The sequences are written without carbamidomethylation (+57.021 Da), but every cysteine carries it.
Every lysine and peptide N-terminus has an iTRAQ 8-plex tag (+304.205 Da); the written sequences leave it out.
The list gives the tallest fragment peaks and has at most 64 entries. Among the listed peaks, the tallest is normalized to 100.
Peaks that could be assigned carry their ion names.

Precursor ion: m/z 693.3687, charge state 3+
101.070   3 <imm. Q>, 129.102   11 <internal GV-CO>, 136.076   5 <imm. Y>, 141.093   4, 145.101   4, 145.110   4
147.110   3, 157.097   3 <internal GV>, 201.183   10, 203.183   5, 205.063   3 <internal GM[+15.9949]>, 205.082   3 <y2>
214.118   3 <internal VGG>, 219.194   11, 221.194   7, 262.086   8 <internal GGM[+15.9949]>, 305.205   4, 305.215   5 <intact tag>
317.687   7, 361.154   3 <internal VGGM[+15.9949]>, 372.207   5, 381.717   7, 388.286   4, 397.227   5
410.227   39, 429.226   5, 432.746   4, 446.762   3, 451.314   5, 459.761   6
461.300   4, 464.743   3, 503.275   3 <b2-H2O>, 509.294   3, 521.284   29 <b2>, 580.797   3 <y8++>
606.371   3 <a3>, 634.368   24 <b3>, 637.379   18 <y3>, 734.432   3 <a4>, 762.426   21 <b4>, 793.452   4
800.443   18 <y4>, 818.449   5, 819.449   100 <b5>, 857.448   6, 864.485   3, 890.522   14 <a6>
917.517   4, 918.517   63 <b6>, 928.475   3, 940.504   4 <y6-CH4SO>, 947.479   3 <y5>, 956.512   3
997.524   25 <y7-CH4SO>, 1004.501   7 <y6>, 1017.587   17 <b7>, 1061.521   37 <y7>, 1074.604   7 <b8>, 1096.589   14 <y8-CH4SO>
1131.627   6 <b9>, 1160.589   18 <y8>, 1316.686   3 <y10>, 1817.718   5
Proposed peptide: SELQGVVGGM[+15.9949]YKAD
Confidence: 0.99
Molecular formula: C76[13C]14H148N22[15N]2O29S; Calculated mass: 2077.0975 Da; Precursor mass error: -6.4 ppm; Share of listed intensity explained: 73%; Precursor neutral mass: 2077.084 Da; Stretches of unproven order: S1-E2, A13-D14

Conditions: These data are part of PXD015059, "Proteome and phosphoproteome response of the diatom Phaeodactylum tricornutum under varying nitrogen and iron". This sample is of Phaeodactylum tricornutum origin. Sample conditions: material: cells; fraction: fraction 4. Acquisition instrument: LTQ Orbitrap Velos.